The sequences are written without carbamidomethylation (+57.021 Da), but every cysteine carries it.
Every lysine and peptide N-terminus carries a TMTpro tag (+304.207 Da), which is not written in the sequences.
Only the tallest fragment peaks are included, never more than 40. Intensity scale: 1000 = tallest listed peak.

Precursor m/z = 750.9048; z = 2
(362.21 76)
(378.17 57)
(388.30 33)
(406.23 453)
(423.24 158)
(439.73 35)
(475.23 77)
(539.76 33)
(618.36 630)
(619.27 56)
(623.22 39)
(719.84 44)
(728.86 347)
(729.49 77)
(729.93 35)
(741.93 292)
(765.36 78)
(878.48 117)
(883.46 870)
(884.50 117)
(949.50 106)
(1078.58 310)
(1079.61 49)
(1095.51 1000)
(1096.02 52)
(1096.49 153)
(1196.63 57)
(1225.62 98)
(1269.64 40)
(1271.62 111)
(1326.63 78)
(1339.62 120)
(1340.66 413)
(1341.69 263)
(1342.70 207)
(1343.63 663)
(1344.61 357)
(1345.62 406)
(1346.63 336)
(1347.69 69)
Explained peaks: 423.24: y3 +FTR | 623.22: y5 +AE | 883.46: y7 +FL | 1095.51: y9 +PD | 406.23: b1 +T | 618.36: b3 +PD | 765.36: b4 +F | 878.48: b5 +L | 949.50: b6 +A | 1078.58: b7 +E | 1225.62: b8 +F | 1326.63: b9 +T | 378.17: a1 | 475.23: a2 | 741.93: precursor-H2O 2+ | 619.27: b3 iso1 | 884.50: y7 iso1 | 1079.61: b7 iso1
Candidates:
1) TPDFLAEFTR (99%)
PTMs: only the fixed ones
Molecular formula: C63[13C]7H106N14[15N]2O20
Calculated mass: 1499.7945 Da
Error: +0.4 ppm
Matched intensity: 54%
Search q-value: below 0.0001
Source protein: Uncharacterized protein (KY5_4693c, A0A291QDD6)
Species: Streptomyces formicae
Measured neutral mass: 1499.795 Da
Residues whose order the peaks leave open: P2-D3

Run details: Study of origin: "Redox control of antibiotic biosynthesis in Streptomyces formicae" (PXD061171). The sample was obtained from Streptomyces formicae. Sample details: material: whole-cell biomass; medium: SFM agar; time: 5 days growth. Digestion protease: trypsin. Spectra from Orbitrap Eclipse, fragmentation method CID. The fragment scans are low resolution (about ±0.5 m/z).